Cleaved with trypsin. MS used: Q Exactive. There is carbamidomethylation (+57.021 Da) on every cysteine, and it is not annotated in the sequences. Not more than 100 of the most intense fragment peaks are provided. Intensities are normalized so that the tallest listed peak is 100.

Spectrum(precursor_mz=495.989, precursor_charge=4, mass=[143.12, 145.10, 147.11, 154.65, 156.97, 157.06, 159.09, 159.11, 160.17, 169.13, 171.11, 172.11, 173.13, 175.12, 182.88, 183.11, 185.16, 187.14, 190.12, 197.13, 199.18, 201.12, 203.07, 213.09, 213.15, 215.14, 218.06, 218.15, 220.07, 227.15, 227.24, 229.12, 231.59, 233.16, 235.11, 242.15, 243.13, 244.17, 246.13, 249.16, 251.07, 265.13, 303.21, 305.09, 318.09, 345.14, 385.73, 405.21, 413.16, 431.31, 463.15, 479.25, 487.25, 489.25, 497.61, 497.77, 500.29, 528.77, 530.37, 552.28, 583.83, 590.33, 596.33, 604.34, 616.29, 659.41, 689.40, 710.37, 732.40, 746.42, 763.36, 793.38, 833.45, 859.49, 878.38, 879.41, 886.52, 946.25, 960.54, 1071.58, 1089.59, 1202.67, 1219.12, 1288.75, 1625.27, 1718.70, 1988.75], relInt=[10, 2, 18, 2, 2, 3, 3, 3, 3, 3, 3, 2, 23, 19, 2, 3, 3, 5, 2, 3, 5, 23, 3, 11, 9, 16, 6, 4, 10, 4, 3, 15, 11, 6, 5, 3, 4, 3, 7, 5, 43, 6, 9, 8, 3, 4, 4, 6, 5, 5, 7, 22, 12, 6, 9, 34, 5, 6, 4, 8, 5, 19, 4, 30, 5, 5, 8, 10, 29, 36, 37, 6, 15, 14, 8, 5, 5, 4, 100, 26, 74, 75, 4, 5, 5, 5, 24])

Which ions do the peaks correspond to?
{"147.11": "y1", "303.21": "y2", "431.31": "y3", "530.37": "y4", "659.41": "y5", "859.49": "y7", "960.54": "y8", "1089.59": "y9", "1202.67": "y10", "710.37": "y12++", "463.15": "b4", "385.73": "y6-H2O++", "1071.58": "y9-H2O"}

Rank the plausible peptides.
MEDSVGCLETAEEVKRK
Probability: 0.99

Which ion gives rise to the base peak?
m/z 960.54 is labelled y8, which refers to the last 8 residues (TAEEVKRK), charge 1+.

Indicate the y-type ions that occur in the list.
y1, y2, y3, y4, y5, y7, y8, y9, y10 and y12.